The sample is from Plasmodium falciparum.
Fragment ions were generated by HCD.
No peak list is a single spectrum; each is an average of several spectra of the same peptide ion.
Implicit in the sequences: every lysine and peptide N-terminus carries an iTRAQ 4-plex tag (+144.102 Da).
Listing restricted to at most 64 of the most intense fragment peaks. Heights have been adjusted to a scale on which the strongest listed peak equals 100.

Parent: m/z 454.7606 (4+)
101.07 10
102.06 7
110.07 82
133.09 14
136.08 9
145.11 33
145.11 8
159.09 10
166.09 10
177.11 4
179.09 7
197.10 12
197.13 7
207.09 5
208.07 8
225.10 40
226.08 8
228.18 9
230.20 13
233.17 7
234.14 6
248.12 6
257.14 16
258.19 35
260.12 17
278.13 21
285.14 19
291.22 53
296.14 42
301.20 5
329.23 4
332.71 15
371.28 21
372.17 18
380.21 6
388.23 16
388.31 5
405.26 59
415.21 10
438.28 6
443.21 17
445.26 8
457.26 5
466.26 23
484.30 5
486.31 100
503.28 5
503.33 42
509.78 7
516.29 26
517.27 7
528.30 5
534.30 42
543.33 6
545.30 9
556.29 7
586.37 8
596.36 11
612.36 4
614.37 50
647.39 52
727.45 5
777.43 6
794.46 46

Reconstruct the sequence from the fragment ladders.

The precursor m/z of 454.7606 at charge 4+ translates to a neutral mass of 1815.013 Da.

y ions read from the C-terminal end; the starting point is water plus a proton (19.018):
y1 291.22: +272.20 = K(+144.10)
y2 405.26: +114.04 = N
y3 534.30: +129.04 = E
y4 647.39: +113.09 = L/I
y5 794.46: +147.07 = F
Difference between MH+ and the last y ion: 1021.56 = a gap that this step does not resolve

b ions in order from the N-terminus, measured from a proton (1.007):
b1 258.19: +257.18 = L/I with the terminal +144.10
b2 371.28: +113.09 = L/I
b3 486.31: +115.03 = D
b4 614.37: +128.06 = Q
b5 727.45: +113.08 = L/I

The complement of y 794.46 lies 295.12 from b 727.45: a gap that this step does not resolve

From these steps alone: LLDQL<295.12>FLENK. Leu and Ile weigh the same, so both are written L.

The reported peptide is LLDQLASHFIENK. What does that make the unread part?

295.12 = ASH (calculated 295.128)
Its calculated mass is 1815.013 Da, and the precursor gives 1815.013.

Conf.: very high, 99%
Explained peaks:
486.31  b3
110.07  Imm-H
405.26  y2
291.22  y1
647.39  y4
614.37  b4
794.46  y5
296.14  internal-ASH
534.30  y3
225.10  internal-SH
258.19  b1
145.11  intact tag
516.29  y3-H2O
466.26  y6^2
278.13  internal-ASH-H2O
371.28  b2
285.14  internal-HF
372.17  internal-SHF
443.21  internal-ASHF
257.14  internal-HF-CO
388.23  y2-NH3
230.20  a1
197.10  internal-SH-CO
596.36  b4-H2O
101.07  Imm-Q
545.30  y8^2
586.37  a4
517.27  y3-NH3
102.06  Imm-E
509.78  y7^2
777.43  y5-NH3
207.09  internal-SH-H2O
457.26  y6-H2O^2
727.45  b5
503.28  b8-NH3^2